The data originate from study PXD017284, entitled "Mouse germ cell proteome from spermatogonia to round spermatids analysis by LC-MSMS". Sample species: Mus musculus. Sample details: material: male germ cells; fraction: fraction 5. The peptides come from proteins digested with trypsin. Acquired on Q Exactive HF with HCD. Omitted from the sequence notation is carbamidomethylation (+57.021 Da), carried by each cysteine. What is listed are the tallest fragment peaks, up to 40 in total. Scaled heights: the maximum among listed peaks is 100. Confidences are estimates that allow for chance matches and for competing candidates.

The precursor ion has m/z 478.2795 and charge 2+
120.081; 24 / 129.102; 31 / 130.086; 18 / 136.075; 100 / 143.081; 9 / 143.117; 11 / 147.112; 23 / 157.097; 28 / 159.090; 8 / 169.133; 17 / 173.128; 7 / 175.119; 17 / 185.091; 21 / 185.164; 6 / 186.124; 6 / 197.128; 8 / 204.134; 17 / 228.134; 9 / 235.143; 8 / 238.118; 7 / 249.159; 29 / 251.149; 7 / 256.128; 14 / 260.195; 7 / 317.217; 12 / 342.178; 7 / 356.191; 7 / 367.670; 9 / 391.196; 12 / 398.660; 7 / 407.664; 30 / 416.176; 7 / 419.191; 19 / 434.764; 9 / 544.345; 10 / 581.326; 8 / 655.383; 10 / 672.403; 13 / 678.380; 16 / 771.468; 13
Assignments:
- y1-18, 129.102
- y1-17, 130.086
- y1, 147.112
- a2, 157.097
- b2, 185.091
- y2-18, 186.124
- y2, 204.134
- y3, 317.217
- internal VQN, 342.178
- internal QNI, 356.191
- y8^2, 434.764
- y5, 544.345
- y6-17, 655.383
- y6, 672.403
- y7, 771.468
Best match: SPVQNILGK
Assignment confidence: 99%
Other possibilities: none in contention
Molecular formula: C42H74N12O13
Calculated monoisotopic mass: 954.5498 Da
Precursor mass error: -5.6 ppm
Share of listed intensity explained: 36%
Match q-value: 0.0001
Neutral mass: 954.544 Da